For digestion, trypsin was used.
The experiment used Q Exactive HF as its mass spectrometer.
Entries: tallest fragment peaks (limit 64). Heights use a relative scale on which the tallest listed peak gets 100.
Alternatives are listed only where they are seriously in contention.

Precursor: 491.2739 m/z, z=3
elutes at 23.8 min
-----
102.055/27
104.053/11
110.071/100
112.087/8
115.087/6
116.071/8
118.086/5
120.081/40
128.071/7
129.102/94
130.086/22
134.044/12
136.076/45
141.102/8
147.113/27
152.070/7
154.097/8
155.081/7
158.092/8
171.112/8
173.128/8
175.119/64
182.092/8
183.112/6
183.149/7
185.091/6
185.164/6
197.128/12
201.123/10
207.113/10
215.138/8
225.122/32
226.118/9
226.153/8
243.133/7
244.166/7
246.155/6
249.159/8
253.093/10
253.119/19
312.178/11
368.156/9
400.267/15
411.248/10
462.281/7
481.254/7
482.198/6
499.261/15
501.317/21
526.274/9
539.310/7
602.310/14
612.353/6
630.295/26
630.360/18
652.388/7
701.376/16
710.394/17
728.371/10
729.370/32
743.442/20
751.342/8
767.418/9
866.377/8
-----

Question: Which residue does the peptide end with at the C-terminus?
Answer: Arginine (R)

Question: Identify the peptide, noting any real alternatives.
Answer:
1. SRPASMVIETPKR: confident, 99%

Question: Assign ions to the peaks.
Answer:
175.12,y1
400.27,y3
501.32,y4
630.36,y5
743.44,y6
499.26,b5
630.30,b6
729.37,b7
158.09,y1-17
612.35,y5-18
481.25,b5-18
602.31,a6
701.38,a7
102.06,immonium E
104.05,immonium M
112.09,immonium R-17

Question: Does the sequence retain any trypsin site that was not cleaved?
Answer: 1, on the C-terminal side of K12.